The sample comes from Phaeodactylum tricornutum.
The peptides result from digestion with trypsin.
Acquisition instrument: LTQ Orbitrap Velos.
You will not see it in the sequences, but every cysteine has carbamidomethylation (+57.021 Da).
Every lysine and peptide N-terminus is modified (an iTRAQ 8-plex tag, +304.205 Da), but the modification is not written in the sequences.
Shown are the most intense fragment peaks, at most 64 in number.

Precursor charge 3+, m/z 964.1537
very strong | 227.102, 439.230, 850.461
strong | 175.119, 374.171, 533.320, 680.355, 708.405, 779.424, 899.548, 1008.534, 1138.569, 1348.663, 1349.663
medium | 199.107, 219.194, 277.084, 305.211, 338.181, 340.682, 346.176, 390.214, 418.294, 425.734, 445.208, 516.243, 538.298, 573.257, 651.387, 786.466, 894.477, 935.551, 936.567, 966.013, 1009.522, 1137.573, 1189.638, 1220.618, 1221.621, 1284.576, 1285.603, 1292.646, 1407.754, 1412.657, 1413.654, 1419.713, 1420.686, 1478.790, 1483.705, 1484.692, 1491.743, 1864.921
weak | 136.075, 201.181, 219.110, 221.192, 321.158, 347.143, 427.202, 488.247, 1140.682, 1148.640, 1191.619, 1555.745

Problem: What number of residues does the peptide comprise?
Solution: Residues: 23.

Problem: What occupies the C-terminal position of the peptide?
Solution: R, arginine.

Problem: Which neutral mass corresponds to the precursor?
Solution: In daltons, 2889.439, from (m/z − 1.00728) × 3.

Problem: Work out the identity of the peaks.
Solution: imm(Y) at 136.075 | y1 at 175.119 | internal PE-CO at 199.107 | internal PE at 227.102 | internal M[Oxidation]E at 277.084 | tag ion at 305.211 | y2-NH3 at 321.158 | y2 at 338.181 | internal PEF at 374.171 | b1 at 418.294 | y3 at 439.230 | internal PEFA at 445.208 | internal PEFAA at 516.243 | b2 at 533.320 | y4 at 538.298 | y5 at 651.387 | b3 at 680.355 | y6 at 708.405 | b4 at 779.424 | b5-CH4SO at 786.466 | b5 at 850.461 | y7 at 894.477 | b6-CH4SO at 899.548 | y8 at 1008.534 | y9 at 1137.573 | y9 isotope at 1138.569 | b8 at 1189.638 | y12-CH4SO at 1348.663 | y12-CH4SO isotope at 1349.663 | b10 at 1407.754 | y12 at 1412.657 | y12 isotope at 1413.654 | b11 at 1478.790 | y13 at 1483.705 | b15-H2O at 1864.921

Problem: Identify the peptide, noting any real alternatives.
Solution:
  LDM[Oxidation]VAIPEFAAGAM[Oxidation]ENWGLVTYR: 0.99

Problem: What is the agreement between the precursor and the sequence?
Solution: Calculation gives m/z 964.1522, hence an error of +1.5 ppm.